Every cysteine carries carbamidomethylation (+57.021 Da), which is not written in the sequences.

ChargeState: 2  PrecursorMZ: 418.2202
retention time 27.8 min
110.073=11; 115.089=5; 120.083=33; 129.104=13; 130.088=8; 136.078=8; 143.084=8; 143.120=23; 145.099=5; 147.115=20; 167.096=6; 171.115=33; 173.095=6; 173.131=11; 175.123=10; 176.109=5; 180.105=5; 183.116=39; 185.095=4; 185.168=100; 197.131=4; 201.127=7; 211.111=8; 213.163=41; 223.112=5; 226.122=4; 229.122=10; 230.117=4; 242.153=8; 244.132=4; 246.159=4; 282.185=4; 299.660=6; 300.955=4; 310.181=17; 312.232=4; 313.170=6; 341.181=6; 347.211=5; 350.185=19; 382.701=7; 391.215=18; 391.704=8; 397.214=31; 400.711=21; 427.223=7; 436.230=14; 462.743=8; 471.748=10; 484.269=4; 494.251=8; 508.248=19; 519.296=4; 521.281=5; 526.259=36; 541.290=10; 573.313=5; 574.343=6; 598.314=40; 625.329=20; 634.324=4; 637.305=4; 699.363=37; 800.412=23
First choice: (-18.01)-EVVESYK (prob. 65%)
Annotated peaks: 147.115 [y(1)], 397.214 [y(3)], 625.329 [y(5)], 313.170 [y(5)²⁺], 211.111 [b(2)], 310.181 [b(3)], 526.259 [b(5)], 129.104 [y(1)-H2O], 130.088 [y(1)-NH3], 508.248 [b(5)-H2O], 183.116 [a(2)], 282.185 [a(3)], 136.078 [Imm-Y]

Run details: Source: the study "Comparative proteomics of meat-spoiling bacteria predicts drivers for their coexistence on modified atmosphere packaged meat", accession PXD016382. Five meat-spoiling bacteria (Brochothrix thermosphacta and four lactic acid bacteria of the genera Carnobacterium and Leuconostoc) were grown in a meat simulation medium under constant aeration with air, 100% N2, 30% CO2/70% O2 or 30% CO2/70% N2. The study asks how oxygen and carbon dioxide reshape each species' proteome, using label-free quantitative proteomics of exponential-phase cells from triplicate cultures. Recorded for this sample: material: bacterial cells; medium: meat simulation medium; time: exponential growth phase. The proteins underwent trypsin digestion. Which instrument and fragmentation? Q Exactive HF-X and HCD.